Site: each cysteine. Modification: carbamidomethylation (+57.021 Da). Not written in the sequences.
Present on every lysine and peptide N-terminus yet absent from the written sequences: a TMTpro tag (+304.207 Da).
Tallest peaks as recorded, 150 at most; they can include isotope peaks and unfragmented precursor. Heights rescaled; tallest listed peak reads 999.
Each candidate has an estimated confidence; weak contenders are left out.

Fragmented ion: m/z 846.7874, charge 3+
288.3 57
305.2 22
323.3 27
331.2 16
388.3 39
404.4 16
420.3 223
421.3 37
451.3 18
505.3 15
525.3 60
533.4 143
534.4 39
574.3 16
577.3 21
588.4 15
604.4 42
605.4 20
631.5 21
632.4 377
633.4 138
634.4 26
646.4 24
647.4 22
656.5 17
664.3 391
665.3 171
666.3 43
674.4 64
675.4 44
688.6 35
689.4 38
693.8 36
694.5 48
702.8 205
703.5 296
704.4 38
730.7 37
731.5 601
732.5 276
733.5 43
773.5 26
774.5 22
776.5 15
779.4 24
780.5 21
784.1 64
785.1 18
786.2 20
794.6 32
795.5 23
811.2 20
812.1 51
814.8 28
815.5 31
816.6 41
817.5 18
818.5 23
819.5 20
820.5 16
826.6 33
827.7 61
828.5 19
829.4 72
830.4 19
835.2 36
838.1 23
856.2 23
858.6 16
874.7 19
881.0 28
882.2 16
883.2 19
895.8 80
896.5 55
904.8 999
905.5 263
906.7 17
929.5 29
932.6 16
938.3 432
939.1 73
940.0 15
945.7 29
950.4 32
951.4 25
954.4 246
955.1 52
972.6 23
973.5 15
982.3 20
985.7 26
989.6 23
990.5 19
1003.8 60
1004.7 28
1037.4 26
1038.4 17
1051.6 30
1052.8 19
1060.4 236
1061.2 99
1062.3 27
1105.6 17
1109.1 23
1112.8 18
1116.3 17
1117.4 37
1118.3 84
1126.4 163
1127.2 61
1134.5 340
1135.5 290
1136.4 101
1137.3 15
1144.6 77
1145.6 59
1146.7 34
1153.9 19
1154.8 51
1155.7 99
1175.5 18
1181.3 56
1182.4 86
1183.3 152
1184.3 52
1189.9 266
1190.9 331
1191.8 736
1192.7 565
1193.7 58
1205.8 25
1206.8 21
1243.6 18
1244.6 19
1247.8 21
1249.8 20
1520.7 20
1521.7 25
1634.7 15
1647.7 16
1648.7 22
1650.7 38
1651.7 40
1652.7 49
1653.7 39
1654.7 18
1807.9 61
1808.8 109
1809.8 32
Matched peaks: 288.3 -> y2 +LR; 577.3 -> y4 +CE; 664.3 -> y5 +S; 779.4 -> y6 +D; 950.4 -> y8 +GN; 1037.4 -> y9 +S; 1134.5 -> y10 +P; 1807.9 -> y14; 904.8 -> y14++; 954.4 -> y15++ +V; 1060.4 -> y17++ +LV; 420.3 -> b1 +D; 533.4 -> b2 +L; 632.4 -> b3 +V; 731.5 -> b4 +V; 972.6 -> b7 +PGS; 702.8 -> b8++ +K; 938.3 -> b13++; 1126.4 -> b16++ +SCE; 1182.4 -> b17++ +L; 604.4 -> a3; 421.3 -> b1 iso1; 534.4 -> b2 iso1; 633.4 -> b3 iso1; 665.3 -> y5 iso1; 732.5 -> b4 iso1; 951.4 -> y8 iso1; 973.5 -> b7 iso1; 1038.4 -> y9 iso1; 1135.5 -> y10 iso1
Possible peptides:
1) DLVVPGSKPSGNDSCELR (99%)
Mods: only the fixed ones
Molecular formula: C95[13C]14H182N26[15N]4O36S
Precursor mass error: -0.0 ppm
Share of listed intensity explained: 47%
Bond coverage: 13 of 17
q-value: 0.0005
Organism: Homo sapiens
Order taken from the database: P5-S7, G11-N12, C15-E16

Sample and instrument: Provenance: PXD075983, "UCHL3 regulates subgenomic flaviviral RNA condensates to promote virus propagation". The biological source of the sample is Homo sapiens. Conditions of this sample: strain: HEK293; material: streptavidin pulldown of cell lysate; extract: biotinylated proteins (BASU proximity labelling, streptavidin enrichment); mixed conditions: ZIKV sfRNA-BoxB or control RNA motif, Zika virus or mock infection. Proteolytic enzyme: trypsin. Fragmentation was carried out by CID, with Q Exactive HF as the instrument. The fragment scans are low resolution (about ±0.5 m/z).